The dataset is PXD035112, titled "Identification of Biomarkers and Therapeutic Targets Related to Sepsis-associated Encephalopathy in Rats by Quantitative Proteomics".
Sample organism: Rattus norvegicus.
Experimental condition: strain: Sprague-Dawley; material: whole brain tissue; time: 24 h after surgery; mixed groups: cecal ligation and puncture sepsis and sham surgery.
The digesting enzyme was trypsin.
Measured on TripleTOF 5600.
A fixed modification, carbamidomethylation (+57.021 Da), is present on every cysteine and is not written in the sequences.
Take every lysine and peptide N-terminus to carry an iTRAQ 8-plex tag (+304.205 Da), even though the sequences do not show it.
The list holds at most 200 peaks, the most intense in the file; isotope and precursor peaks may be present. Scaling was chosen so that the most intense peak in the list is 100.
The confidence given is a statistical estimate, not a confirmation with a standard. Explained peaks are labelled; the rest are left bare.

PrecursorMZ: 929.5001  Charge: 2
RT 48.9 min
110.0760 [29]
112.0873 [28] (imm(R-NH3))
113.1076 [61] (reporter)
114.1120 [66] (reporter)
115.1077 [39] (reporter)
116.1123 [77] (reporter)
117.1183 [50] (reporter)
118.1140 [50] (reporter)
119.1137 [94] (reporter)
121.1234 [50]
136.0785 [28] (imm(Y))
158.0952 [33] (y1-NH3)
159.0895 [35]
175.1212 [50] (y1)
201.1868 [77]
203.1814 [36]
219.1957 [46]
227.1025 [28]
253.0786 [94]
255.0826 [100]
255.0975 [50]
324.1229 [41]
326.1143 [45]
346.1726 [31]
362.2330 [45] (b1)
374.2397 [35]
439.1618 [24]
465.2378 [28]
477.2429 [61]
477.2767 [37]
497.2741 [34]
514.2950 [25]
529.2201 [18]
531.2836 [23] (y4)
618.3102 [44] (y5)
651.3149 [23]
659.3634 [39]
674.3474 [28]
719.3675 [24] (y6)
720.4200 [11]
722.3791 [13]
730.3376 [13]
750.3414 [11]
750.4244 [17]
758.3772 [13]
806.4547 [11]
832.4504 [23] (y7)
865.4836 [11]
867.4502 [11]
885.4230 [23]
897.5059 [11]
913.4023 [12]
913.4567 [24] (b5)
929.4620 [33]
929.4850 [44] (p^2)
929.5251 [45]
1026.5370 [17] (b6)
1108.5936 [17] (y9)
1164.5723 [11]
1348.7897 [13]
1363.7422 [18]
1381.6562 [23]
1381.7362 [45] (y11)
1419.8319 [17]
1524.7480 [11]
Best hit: GDLCYLLTSQIDR (0.99)
Formula: C73[13C]7H132N21[15N]O26S | Calculated monoisotopic mass: 1856.9609 Da | Precursor mass error: +13.3 ppm | Share of listed intensity explained: 40% | Cleavages seen: 9 of 12 | Taxon: Rattus norvegicus | Neutral mass: 1856.986 Da | Order not fixed by the main ion series: L3-C4, Q10-D12